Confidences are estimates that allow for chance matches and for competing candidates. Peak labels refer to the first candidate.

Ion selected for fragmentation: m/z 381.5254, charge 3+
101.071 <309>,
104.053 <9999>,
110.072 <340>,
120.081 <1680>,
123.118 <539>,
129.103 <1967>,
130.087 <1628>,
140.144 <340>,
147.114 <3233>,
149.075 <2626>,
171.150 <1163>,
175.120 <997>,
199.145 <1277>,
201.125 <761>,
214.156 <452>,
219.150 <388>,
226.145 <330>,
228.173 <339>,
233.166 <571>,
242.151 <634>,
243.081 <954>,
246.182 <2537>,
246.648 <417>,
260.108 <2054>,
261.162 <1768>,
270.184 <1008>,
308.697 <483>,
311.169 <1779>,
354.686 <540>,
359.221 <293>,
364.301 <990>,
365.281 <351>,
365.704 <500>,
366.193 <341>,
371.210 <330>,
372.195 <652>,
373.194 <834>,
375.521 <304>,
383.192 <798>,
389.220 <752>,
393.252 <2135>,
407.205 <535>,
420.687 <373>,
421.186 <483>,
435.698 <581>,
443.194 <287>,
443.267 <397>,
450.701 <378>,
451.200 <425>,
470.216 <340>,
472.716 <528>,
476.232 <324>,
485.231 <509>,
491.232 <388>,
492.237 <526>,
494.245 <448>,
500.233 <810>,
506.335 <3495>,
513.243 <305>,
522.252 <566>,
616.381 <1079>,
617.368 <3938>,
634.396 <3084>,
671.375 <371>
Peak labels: 104.053 = imm(M) | 199.145 = b2 | 171.150 = a2 | 270.184 = b3 | 175.120 = y1 | 522.252 = y9++ | 407.205 = y3 | 472.716 = y8++ | 494.245 = y4 | 476.232 = y4-H2O | 513.243 = y9-H2O++ | 375.521 = precursor-H2O+++
Likeliest peptide: VVAIVESTMR with a calcium ion in place of two protons (+37.947 Da); the site is not settled 60%
Measured neutral mass: 1141.554 Da

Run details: Sampled organism(s): Saccharomyces cerevisiae. Recorded for this sample: material: mitochondria; genotype: fmp40 deletion; method: Orbitrap Exploris 480, DDA positive mode. Digested with trypsin. The experiment used HCD for fragmentation.